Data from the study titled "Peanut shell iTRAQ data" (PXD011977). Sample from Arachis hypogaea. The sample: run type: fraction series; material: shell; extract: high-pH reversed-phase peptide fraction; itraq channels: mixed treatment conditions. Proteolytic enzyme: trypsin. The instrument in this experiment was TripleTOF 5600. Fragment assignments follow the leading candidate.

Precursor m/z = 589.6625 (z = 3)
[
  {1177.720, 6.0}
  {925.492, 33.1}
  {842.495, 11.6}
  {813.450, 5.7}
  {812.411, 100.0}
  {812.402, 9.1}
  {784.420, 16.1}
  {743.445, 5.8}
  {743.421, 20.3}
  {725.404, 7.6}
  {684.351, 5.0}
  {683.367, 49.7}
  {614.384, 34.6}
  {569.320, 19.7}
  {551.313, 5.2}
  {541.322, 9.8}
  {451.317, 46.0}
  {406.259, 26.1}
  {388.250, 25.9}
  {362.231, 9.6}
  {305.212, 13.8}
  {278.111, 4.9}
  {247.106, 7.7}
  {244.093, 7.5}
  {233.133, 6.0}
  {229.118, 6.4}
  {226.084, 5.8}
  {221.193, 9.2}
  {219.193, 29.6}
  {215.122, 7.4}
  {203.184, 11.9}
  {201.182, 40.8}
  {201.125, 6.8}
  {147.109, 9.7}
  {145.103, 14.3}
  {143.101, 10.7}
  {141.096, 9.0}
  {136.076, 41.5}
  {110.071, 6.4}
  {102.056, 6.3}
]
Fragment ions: 102.056 immonium E, 136.076 immonium Y, 201.125 int(VE-CO), 226.084 int(NE-H2O), 229.118 int(VE), 244.093 int(NE), 278.111 int(YN), 305.212 intact tag, 406.259 b1, 451.317 y1, 541.322 a2, 551.313 b2-H2O, 569.320 b2, 614.384 y2, 683.367 b3, 725.404 y3-H2O, 743.421 y3, 812.411 b4, 842.495 y4, 925.492 b5
Peptide call: (itraq8)-TYNELVEYK(itraq8)
Confidence: 99%
Other possibilities: -
Formula: C67[13C]14H127N17[15N]2O24
Theoretical neutral mass: 1765.9712 Da
Share of listed intensity explained: 65%
Bonds covered: 8 of 8
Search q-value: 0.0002
Observed mass: 1765.966 Da